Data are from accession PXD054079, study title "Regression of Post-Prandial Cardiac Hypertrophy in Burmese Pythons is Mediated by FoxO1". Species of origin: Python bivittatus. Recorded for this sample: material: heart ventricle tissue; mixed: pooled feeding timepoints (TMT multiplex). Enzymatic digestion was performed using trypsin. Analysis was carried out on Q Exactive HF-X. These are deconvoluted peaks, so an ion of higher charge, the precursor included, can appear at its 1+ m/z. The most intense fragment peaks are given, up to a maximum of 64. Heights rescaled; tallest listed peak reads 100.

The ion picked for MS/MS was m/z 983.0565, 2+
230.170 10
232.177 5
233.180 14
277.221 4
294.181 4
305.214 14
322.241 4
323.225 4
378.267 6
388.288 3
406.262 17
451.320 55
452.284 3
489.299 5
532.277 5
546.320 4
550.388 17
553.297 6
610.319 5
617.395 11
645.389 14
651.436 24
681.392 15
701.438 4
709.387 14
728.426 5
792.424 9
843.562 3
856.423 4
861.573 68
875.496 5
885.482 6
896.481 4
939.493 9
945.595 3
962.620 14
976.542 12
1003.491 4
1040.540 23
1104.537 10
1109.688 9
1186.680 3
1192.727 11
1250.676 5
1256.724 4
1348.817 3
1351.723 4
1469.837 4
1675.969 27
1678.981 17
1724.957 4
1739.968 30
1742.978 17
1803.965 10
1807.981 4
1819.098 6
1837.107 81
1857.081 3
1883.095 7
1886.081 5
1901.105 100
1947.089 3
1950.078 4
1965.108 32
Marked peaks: [(451.320, "y1"), (550.388, "y2"), (651.436, "y3"), (861.573, "y5"), (962.620, "y6"), (1109.688, "y7"), (1256.724, "y8"), (406.262, "b1"), (553.297, "b2"), (610.319, "b3"), (709.387, "b4"), (856.423, "b5"), (1003.491, "b6"), (1104.537, "b7"), (843.562, "y5-H2O"), (945.595, "y6-NH3"), (1192.727, "y8-CH4SO"), (1348.817, "y10-CH4SO"), (489.299, "b2-CH4SO"), (546.320, "b3-CH4SO"), (645.389, "b4-CH4SO"), (792.424, "b5-CH4SO"), (939.493, "b6-CH4SO"), (1040.540, "b7-CH4SO"), (1250.676, "b9-CH4SO"), (1351.723, "b10-CH4SO"), (378.267, "a1"), (681.392, "a4"), (1965.108, "parent"), (305.214, "tag ion")]
Peptide: (+304.21)-TM(+15.99)GVM(+15.99)FTPLTVK(+304.21) - high, 99%
Modified residues: a TMTpro tag on the N-terminus, oxidation on M2, oxidation on M5 and a TMTpro tag on K12
Intensity explained: 49%
Protein: Eukaryotic translation initiation factor 3 subunit F (EIF3F, A0A9F2WH45)
Location: 199-210
Organism: Python bivittatus
Order taken from the database: P8-L9